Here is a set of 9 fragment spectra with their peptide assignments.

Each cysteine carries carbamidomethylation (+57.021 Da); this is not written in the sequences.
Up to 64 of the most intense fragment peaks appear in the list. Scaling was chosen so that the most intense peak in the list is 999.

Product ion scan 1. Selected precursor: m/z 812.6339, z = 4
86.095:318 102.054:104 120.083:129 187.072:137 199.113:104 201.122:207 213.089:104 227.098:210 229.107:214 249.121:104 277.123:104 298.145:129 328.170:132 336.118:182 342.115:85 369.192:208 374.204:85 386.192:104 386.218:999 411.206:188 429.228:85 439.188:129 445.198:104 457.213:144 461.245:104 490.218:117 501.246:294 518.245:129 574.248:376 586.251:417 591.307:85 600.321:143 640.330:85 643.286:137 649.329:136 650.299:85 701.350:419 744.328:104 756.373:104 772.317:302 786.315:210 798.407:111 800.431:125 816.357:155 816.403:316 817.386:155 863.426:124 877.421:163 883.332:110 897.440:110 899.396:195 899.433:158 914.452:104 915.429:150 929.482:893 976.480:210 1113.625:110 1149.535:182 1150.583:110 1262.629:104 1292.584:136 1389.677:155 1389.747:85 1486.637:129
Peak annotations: 386.218: y3; 501.246: y4; 600.321: y5; 701.350: y6; 816.403: y7; 929.482: y8; 1389.677: y12; 914.452: y16^2; 201.122: b2; 649.329: b6; 877.421: b8; 976.480: b9; 369.192: y3-NH3; 328.170: PMV internal; 439.188: EPDP internal; 457.213: DLPM internal; 461.245: FEAI internal; 643.286: PMVEEG internal; 86.095: imm L/I; 120.083: imm F
Potential peptides:
- SLGYDLPMVEEGEPDPEFEAILDTVDPNR (prob. 90%)

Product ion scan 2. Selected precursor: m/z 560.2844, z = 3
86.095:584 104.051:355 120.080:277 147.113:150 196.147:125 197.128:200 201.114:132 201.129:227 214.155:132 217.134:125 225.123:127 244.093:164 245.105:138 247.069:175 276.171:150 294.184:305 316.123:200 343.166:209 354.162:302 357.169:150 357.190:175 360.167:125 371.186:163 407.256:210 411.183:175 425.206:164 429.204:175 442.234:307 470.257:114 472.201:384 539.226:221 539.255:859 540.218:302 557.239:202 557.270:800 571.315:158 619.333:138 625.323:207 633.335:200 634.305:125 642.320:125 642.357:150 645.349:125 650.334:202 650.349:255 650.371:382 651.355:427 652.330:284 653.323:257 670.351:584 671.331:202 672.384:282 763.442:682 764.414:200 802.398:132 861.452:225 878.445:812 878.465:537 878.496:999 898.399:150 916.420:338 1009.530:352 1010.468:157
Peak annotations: 147.113: y1; 294.184: y2; 650.349: y5; 763.442: y6; 878.465: y7; 1009.530: y8; 371.186: b3; 442.234: b4; 557.270: b5; 670.351: b6; 916.420: b8; 276.171: y2-H2O; 633.335: y5-NH3; 861.452: y7-NH3; 225.123: b2-NH3; 354.162: b3-NH3; 425.206: b4-NH3; 539.255: b5-H2O; 652.330: b6-H2O; 653.323: b6-NH3; 898.399: b8-H2O; 214.155: a2; 244.093: NE internal; 343.166: DIN internal; 429.204: LEAD internal; 86.095: imm L/I; 104.051: imm M; 120.080: imm F
Potential peptides:
- QLEADIMDINEIFK (prob. 99%)

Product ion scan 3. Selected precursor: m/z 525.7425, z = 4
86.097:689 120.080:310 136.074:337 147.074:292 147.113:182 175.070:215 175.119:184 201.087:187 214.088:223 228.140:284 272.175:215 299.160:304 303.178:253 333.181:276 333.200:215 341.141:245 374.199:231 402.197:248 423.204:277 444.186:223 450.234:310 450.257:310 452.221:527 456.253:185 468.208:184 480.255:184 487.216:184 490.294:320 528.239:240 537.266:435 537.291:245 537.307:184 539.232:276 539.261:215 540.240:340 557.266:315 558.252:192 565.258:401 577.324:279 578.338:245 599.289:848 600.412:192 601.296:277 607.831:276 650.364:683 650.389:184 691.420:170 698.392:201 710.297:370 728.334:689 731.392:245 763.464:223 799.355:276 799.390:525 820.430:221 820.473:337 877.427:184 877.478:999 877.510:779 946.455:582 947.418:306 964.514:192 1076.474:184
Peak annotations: 175.119: y1; 452.221: y3; 599.289: y4; 728.334: y5; 946.455: y7; 557.266: b5; 799.355: y14-NH3^2; 468.208: b4-H2O; 540.240: b5-NH3; 86.097: imm L/I; 120.080: imm F; 136.074: imm Y
Potential peptides:
- EELNAISGPNEFAEFYNR (prob. 90%)

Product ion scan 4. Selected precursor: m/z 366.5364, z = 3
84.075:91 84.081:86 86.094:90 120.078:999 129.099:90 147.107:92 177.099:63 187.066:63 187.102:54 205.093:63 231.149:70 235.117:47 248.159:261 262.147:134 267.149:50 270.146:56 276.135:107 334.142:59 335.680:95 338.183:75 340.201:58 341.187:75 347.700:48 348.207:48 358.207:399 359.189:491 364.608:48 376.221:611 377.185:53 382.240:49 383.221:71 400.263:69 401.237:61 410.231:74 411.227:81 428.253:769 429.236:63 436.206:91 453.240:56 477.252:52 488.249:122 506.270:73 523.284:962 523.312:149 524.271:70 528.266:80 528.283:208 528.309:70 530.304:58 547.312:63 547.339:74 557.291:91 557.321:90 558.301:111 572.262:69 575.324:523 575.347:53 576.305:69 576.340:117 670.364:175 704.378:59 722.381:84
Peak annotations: 248.159: y2; 376.221: y3; 523.284: y4; 262.147: y4^2; 670.364: y5; 335.680: y5^2; 428.253: b4; 575.324: b5; 722.381: b6; 358.207: y3-H2O; 359.189: y3-NH3; 506.270: y4-NH3; 411.227: b4-NH3; 558.301: b5-NH3; 704.378: b6-H2O; 276.135: FQ internal; 84.081: imm K-NH3; 86.094: imm L/I; 120.078: imm F
Potential peptides:
- KLGEFFQTK (prob. 90%)

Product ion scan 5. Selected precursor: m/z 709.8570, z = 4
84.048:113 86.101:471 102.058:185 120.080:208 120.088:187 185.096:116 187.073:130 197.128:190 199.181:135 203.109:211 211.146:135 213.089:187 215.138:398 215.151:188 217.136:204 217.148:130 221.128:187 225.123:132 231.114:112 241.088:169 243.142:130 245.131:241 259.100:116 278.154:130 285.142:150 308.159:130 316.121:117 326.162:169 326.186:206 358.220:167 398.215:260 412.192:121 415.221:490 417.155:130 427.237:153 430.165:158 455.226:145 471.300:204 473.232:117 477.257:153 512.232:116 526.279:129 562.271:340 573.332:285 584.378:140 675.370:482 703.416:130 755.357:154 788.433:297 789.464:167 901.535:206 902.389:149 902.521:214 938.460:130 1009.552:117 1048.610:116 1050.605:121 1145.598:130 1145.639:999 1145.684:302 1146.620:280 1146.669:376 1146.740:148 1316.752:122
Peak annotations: 278.154: y2; 562.271: y4; 675.370: y5; 788.433: y6; 901.535: y7; 1048.610: y8; 1145.639: y9; 573.332: y9^2; 225.123: b2-H2O; 473.232: b4-H2O; 902.389: b8-H2O; 215.138: a2; 471.300: LPFL internal; 584.378: PFLIL internal; 120.080: imm F
Potential peptides:
- EITFENGEELTEEGLPFLILFHMK (prob. 90%)

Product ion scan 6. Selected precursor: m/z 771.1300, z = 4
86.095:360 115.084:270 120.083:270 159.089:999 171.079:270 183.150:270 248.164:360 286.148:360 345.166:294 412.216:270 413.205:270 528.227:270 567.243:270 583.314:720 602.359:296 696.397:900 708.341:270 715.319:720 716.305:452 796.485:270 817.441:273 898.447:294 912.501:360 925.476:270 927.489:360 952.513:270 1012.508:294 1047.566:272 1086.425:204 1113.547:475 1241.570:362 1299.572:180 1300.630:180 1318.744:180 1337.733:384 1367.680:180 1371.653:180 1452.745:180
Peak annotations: 248.164: y2; 583.314: y5; 696.397: y6; 1337.733: y12; 1452.745: y13; 286.148: b2; 715.319: b5; 925.476: b7; 1300.630: b23^2; 1241.570: b22-NH3^2; 413.205: DPLS internal; 86.095: imm L/I; 120.083: imm F; 159.089: imm W
Potential peptides:
- ERWENPLMGWASTADPLSNMVLTFSTK (prob. 90%)

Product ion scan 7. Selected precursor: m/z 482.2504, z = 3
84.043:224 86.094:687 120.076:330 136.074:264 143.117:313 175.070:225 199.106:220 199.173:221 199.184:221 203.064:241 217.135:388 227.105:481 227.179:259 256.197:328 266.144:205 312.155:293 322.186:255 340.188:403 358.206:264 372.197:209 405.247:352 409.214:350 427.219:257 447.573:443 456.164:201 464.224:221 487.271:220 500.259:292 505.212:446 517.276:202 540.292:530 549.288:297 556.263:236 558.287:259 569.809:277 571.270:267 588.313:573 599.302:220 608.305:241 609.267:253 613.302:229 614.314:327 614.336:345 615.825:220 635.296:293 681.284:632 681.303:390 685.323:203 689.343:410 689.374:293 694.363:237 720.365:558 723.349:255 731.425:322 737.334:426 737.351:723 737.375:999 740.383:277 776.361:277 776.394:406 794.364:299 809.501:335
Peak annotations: 517.276: y4; 588.313: y5; 776.394: y7; 558.287: y10^2; 427.219: b4; 556.263: b5; 549.288: y10-H2O^2; 312.155: b3-H2O; 409.214: b4-H2O
Potential peptides:
- ESLPELSTAQQNK (prob. 95%)

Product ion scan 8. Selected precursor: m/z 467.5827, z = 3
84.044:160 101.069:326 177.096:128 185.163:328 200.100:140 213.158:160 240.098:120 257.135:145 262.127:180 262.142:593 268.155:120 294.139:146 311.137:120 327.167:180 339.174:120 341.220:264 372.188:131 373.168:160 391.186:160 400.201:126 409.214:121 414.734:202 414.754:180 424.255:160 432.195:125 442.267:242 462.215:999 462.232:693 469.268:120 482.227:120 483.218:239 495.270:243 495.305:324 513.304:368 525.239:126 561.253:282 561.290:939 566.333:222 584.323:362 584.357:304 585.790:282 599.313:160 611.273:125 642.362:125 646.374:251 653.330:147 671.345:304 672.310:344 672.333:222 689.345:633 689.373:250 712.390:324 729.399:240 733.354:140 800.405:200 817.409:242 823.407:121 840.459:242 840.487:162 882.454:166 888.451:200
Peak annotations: 262.142: y2; 391.186: y3; 462.215: y4; 561.290: y5; 689.345: y6; 817.409: y7; 409.214: y7^2; 888.451: y8; 213.158: b2; 341.220: b3; 442.267: b4; 513.304: b5; 712.390: b7; 840.459: b8; 373.168: y3-H2O; 671.345: y6-H2O; 672.310: y6-NH3; 400.201: y7-H2O^2; 585.790: y11-H2O^2; 424.255: b4-H2O; 566.333: b6-H2O; 185.163: a2; 372.188: QTAA internal; 84.044: imm E-H2O
Potential peptides:
- LVQTAAQQVAEDK (prob. 99%)

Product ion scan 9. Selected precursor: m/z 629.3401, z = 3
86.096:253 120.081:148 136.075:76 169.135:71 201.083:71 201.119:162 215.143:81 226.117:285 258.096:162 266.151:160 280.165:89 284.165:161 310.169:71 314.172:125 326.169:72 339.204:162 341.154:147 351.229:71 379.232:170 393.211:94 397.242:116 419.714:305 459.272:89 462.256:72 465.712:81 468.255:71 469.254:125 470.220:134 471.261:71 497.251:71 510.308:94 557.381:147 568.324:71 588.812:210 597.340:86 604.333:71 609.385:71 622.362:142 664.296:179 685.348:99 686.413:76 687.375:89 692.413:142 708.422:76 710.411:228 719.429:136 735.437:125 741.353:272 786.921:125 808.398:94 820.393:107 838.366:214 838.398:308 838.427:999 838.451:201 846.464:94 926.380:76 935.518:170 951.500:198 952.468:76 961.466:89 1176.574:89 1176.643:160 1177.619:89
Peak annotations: 741.353: y6; 838.398: y7; 419.714: y7^2; 951.500: y8; 588.812: y10^2; 786.921: y14^2; 201.083: b2; 314.172: b3; 710.411: b7; 935.518: b9; 226.117: y4-NH3^2; 820.393: y7-H2O; 393.211: b4-H2O; 339.204: LPQ internal; 397.242: LPVS internal; 86.096: imm L/I; 120.081: imm F
Potential peptides:
- EALPVSLPQIPCLSSFK (prob. 90%)

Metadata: Biological source: Homo sapiens. Shotgun proteome profiling of a human induced pluripotent stem cell line using a long monolithic silica C18 column without prefractionation. Replicate injections were measured to build a protein database; no experimental comparison is designed. Digested with trypsin. The mass spectrometer was TripleTOF 5600.